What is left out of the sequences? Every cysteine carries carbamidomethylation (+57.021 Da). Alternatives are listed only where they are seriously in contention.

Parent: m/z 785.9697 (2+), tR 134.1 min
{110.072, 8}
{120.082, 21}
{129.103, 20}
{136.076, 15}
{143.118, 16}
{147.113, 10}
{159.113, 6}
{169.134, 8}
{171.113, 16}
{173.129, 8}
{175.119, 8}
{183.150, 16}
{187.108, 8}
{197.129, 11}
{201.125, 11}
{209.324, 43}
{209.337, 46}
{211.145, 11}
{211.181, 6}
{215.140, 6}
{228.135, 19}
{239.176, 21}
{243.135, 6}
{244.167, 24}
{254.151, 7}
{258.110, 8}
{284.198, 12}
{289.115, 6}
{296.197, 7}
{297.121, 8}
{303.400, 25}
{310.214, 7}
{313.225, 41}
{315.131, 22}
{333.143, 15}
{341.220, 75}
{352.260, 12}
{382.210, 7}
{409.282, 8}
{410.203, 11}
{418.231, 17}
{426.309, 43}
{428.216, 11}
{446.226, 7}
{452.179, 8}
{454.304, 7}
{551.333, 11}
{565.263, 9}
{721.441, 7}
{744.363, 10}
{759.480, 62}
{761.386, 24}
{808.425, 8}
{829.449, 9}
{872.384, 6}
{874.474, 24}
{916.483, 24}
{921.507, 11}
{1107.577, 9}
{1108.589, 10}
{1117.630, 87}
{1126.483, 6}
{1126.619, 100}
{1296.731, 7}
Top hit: LGIGIPVLSSNYIPK (99%)
Elemental formula: C74H123N17O20; Monoisotopic mass: 1569.9130 Da; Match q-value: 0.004; Observed mass: 1569.925 Da
Assignments: y1 147.113, y2 244.167, y7 808.425, y8 921.507, y10 1117.630, b2 171.113, b3 284.198, b4 341.220, b5 454.304, y1-H2O 129.103, a2 143.118, a4 313.225, a5 426.309, int(GIG) 228.135, int(SSN) 289.115, int(IPV) 310.214, int(SSNY) 452.179, immonium Y 136.076

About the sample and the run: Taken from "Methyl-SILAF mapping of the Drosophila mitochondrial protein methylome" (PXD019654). This one is from Drosophila melanogaster. The digest was prepared with trypsin. Peptide fragmentation: HCD.